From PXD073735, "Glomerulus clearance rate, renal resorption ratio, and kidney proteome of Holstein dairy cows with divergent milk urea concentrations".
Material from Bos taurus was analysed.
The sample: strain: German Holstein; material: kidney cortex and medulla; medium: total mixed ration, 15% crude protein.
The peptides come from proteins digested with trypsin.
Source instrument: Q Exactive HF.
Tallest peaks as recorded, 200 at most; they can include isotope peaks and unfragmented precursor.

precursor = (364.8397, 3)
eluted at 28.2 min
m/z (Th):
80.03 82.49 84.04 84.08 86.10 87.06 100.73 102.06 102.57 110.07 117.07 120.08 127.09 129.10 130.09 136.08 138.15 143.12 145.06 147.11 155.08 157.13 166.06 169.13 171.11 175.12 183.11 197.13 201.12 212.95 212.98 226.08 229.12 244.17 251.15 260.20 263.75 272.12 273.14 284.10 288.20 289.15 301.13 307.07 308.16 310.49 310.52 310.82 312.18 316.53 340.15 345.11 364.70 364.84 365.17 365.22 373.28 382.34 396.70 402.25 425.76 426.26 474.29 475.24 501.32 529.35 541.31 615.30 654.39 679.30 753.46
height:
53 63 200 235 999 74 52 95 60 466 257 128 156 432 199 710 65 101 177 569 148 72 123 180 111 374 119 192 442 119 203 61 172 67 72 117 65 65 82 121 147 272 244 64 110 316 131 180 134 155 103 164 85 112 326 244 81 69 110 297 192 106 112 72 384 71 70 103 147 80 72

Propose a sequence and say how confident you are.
{"YHLGM[+15.9949]YHR": "99%"}

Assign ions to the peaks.
86.10 (immonium L/I), 136.08 (immonium Y), 110.07 (immonium H), 175.12 (y1), 310.49 (y7^3), 301.13 (b2), 310.82 (y7^3 13C), 312.18 (y2), 364.84 (parent^3), 308.16 (y5-CH4SO^2), 396.70 (y6^2), 340.15 (y5^2), 615.30 (y5-CH4SO), 364.70 (y6-CH4SO^2), 273.14 (a2), 679.30 (y5), 475.24 (y3)